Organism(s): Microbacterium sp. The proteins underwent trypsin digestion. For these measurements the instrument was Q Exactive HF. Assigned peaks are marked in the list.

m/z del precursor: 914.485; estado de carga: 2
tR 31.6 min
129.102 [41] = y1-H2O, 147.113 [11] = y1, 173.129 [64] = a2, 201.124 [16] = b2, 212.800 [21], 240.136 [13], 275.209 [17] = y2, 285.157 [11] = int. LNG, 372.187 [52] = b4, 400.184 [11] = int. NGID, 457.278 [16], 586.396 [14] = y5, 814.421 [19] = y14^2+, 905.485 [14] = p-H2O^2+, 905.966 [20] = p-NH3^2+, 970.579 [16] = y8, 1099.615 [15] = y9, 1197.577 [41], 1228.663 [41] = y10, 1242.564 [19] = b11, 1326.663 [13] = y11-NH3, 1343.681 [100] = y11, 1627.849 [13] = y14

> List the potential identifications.
1. SLNGIDEENNRPTLKK (very strong, 99%)

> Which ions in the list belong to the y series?
y1, y2, y5, y8, y9, y10, y11 and y14.

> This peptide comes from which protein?
30S ribosomal protein S9 (rpsI, A0ACD4B938, Microbacterium maritypicum), residues 116 to 131.

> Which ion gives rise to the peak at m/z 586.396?
The ion observed at m/z 586.396 is y5. It represents the last 5 residues (PTLKK), charge 1+.